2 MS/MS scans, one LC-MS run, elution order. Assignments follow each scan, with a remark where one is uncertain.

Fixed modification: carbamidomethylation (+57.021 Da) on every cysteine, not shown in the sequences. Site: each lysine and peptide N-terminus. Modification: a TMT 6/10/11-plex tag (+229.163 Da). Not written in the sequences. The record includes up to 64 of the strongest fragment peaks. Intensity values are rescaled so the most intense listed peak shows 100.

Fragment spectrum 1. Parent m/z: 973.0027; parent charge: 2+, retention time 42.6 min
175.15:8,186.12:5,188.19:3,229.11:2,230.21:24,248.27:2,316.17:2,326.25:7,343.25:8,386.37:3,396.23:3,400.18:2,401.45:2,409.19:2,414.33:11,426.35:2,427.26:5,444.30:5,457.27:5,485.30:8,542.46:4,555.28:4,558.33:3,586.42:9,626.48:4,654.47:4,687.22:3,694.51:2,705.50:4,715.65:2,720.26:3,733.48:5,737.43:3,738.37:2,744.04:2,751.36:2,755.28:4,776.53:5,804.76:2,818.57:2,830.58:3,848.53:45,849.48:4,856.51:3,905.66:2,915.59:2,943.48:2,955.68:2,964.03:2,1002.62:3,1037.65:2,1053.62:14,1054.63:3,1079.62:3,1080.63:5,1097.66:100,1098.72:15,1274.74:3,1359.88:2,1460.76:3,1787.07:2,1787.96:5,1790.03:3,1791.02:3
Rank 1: PSATFDPGSGQQVTPAR
Certainty: 99%
Next best: nothing close
Assigned peaks: {"y1": 175.15, "y3": 343.25, "y4": 444.30, "y8": 856.51, "y11": 1097.66, "y14": 1460.76, "b2": 414.33, "b3": 485.30, "b4": 586.42, "b5": 733.48, "b6": 848.53, "b8": 1002.62, "b11": 1274.74, "y2-NH3": 229.11, "y3-NH3": 326.25, "y4-H2O": 426.35, "y4-NH3": 427.26, "y6-NH3": 654.47, "y11-H2O": 1079.62, "y11-NH3": 1080.63, "b2-H2O": 396.23, "b6-H2O": 830.58, "a2": 386.37, "a3": 457.27, "a4": 558.33, "a5": 705.50, "b6 isotope": 849.48, "y11 isotope": 1098.72}

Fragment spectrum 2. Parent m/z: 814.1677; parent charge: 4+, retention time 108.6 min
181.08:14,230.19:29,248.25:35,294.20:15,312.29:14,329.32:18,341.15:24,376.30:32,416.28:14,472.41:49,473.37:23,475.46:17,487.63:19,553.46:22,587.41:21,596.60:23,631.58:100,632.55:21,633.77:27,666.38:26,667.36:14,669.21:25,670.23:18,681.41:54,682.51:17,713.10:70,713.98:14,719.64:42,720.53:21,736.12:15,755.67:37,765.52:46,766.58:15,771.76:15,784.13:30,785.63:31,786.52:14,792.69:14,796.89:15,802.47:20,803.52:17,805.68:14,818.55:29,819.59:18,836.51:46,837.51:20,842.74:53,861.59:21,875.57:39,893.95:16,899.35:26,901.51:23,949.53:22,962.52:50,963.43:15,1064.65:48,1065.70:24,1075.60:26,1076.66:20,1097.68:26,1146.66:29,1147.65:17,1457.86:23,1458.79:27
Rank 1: ADHQPLTEAS(+27.99)YVNLPTIALCNTDSPLR
Certainty: 65%
Next best: ADHQPLT(+27.99)EASYVNLPTIALCNTDSPLR (confidence 10%); something unlisted (confidence 25%)
The peaks do not settle the modification site.
Assigned peaks under the best match: {"y4": 472.41, "y5": 587.41, "y5++": 294.20, "y7": 802.47, "y8": 962.52, "y9": 1075.60, "y10": 1146.66, "y13": 1457.86, "b2": 416.28, "b3": 553.46, "b4": 681.41, "b4++": 341.15, "b11++": 736.12, "b12++": 785.63, "b13++": 842.74, "b14++": 899.35, "b4 isotope": 682.51, "y8 isotope": 963.43, "y9 isotope": 1076.66, "y10 isotope": 1147.65}

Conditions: Sampled organism(s): Homo sapiens. Proteolytic enzyme: trypsin. Instrument: Orbitrap Fusion; fragmentation: HCD. MS2 resolution: low (0.5 m/z tolerance).